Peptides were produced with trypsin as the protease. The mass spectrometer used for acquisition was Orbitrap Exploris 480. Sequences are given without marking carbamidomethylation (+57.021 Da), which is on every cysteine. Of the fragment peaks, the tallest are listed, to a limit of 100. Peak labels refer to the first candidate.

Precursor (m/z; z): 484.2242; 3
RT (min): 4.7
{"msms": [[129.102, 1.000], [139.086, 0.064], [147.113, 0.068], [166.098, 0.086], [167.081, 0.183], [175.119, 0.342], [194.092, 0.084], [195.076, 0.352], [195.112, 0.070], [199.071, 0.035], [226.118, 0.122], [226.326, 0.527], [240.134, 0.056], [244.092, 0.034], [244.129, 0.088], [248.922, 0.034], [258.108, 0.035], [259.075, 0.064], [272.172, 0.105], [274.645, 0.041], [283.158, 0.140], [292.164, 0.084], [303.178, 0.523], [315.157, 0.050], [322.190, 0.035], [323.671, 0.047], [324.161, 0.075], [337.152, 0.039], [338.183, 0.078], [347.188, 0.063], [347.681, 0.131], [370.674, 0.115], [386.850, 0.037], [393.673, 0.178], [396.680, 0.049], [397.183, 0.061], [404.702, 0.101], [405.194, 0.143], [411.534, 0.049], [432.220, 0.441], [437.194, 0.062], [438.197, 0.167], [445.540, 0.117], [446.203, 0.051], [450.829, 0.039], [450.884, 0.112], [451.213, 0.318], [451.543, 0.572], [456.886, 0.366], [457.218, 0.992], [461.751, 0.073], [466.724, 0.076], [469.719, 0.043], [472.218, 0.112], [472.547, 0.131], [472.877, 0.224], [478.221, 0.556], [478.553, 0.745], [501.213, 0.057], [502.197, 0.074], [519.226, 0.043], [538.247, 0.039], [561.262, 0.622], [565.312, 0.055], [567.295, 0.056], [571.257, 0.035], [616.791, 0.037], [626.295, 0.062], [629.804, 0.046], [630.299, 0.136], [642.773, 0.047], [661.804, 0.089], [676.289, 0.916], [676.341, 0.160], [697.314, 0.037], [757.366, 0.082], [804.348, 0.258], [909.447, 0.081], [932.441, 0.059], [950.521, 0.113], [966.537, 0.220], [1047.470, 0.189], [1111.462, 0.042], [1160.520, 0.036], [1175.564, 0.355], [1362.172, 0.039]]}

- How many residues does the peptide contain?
  It contains 11 residues.

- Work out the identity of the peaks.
  * 175.119 = y1
* 303.178 = y2
* 432.220 = y3
* 561.262 = y4
* 676.289 = y5
* 804.348 = y6
* 932.441 = y7
* 466.724 = y7++
* 1047.470 = y8
* 1175.564 = y9
* 661.804 = y10++
* 519.226 = b4
* 324.161 = b5++
* 393.673 = y6-H2O++
* 629.804 = y10-CH4SO++
* 259.075 = b2-NH3
* 501.213 = b4-H2O
* 502.197 = b4-NH3
* 315.157 = b5-H2O++
* 757.366 = b6-H2O
* 437.194 = b7-NH3++
* 478.221 = precursor-H2O+++
* 478.553 = precursor-NH3+++
* 244.092 = QD internal
* 244.129 = KD internal
* 258.108 = EQ internal

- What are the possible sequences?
  QM[+15.9949]KDKQDEEQR [confident]

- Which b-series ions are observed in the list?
  b4 and b5.

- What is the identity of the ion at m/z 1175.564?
  What appears at m/z 1175.564 is y9, namely the last 9 residues (KDKQDEEQR), charge 1+.

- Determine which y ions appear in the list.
  y1, y2, y3, y4, y5, y6, y7, y8, y9 and y10.

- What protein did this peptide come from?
  Calreticulin (Calr, P18418), residues 356 to 366.